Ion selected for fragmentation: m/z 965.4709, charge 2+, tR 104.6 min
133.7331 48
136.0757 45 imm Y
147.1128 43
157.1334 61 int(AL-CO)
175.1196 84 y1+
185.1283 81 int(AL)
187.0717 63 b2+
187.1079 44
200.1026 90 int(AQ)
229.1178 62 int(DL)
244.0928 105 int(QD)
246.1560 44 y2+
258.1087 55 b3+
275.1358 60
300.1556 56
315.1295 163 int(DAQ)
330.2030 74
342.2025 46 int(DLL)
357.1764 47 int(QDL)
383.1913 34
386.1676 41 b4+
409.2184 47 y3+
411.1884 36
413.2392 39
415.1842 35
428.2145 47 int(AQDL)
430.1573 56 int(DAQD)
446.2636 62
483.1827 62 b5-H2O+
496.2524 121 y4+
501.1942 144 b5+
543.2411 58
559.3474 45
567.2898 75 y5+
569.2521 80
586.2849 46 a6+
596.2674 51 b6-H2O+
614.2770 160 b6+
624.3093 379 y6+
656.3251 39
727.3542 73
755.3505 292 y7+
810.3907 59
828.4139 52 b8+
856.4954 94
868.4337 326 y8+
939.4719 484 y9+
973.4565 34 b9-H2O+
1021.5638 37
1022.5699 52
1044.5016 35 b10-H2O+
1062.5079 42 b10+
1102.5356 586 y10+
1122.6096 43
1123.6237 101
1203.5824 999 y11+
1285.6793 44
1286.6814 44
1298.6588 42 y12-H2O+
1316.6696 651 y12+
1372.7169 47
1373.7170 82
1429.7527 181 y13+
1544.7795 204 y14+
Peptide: ADAQDLLTYALMGASYAR, confident, 99%
Share of listed intensity explained: 81%
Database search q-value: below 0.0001
From protein: Phosphate acyltransferase (plsX, A1B363)
Protein positions: 168-185
Neutral mass: 1928.927 Da
Residues whose order the peaks leave open: A1-D2

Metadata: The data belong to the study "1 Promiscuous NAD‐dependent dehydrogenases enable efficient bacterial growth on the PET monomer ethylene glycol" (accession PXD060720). Sampled organism(s): Paracoccus denitrificans SD1. Experimental condition: material: cells. The peptides result from digestion with trypsin. Instrument: Orbitrap Exploris 480 (fragmentation by HCD).